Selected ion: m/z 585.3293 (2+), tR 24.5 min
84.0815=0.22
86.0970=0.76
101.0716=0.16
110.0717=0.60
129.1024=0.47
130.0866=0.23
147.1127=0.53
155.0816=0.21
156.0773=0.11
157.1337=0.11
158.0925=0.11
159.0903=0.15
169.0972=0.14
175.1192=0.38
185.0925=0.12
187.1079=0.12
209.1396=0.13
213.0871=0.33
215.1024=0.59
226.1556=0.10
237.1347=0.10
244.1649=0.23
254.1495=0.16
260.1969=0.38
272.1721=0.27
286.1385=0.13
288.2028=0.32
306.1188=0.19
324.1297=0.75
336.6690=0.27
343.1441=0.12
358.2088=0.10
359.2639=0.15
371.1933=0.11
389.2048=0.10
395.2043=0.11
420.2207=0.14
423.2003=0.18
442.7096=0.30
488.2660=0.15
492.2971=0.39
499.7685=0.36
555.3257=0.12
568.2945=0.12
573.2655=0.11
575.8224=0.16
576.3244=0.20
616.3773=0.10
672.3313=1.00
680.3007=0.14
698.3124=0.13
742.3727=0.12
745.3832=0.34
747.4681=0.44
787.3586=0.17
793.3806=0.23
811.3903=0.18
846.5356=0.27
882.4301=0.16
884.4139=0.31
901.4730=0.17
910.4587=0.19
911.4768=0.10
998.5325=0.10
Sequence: ADHVSSTIVIK
ID confidence: high
Mods: none | Molecular formula: C51H88N14O17 | Error: -1.0 ppm | Matched intensity: 44% | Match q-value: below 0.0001 | From protein: Coenzyme Q-binding protein COQ10 START domain-containing protein (FRAAL0171, Q0RU93) | Location: 2-12 | Order not shown by the fragments: A1-D2, S5-T7
Peak assignments:
84.0815=0.22 "immonium K-NH3"
86.0970=0.76 "immonium L/I"
101.0716=0.16 "?"
110.0717=0.60 "immonium H"
129.1024=0.47 "y1-H2O"
130.0866=0.23 "y1-NH3"
147.1127=0.53 "y1"
155.0816=0.21 "?"
156.0773=0.11 "?"
157.1337=0.11 "?"
158.0925=0.11 "?"
159.0903=0.15 "?"
169.0972=0.14 "?"
175.1192=0.38 "?"
185.0925=0.12 "?"
187.1079=0.12 "?"
209.1396=0.13 "?"
213.0871=0.33 "?"
215.1024=0.59 "?"
226.1556=0.10 "?"
237.1347=0.10 "?"
244.1649=0.23 "?"
254.1495=0.16 "?"
260.1969=0.38 "y2"
272.1721=0.27 "?"
286.1385=0.13 "?"
288.2028=0.32 "?"
306.1188=0.19 "b3-H2O"
324.1297=0.75 "b3"
336.6690=0.27 "?"
343.1441=0.12 "?"
358.2088=0.10 "?"
359.2639=0.15 "y3"
371.1933=0.11 "?"
389.2048=0.10 "int. SSTI"
395.2043=0.11 "a4"
420.2207=0.14 "?"
423.2003=0.18 "b4"
442.7096=0.30 "?"
488.2660=0.15 "?"
492.2971=0.39 "y9++"
499.7685=0.36 "?"
555.3257=0.12 "?"
568.2945=0.12 "?"
573.2655=0.11 "?"
575.8224=0.16 "?"
576.3244=0.20 "prec-H2O++"
616.3773=0.10 "?"
672.3313=1.00 "?"
680.3007=0.14 "b7-H2O"
698.3124=0.13 "b7"
742.3727=0.12 "?"
745.3832=0.34 "?"
747.4681=0.44 "y7"
787.3586=0.17 "?"
793.3806=0.23 "b8-H2O"
811.3903=0.18 "b8"
846.5356=0.27 "y8"
882.4301=0.16 "?"
884.4139=0.31 "?"
901.4730=0.17 "?"
910.4587=0.19 "b9"
911.4768=0.10 "?"
998.5325=0.10 "?"

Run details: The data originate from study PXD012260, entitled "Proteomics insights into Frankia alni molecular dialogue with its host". The material is from Frankia alni ACN14a. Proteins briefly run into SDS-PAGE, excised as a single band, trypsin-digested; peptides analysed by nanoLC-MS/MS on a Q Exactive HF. Recorded for this sample: strain: ACN14a. Cleaved with trypsin.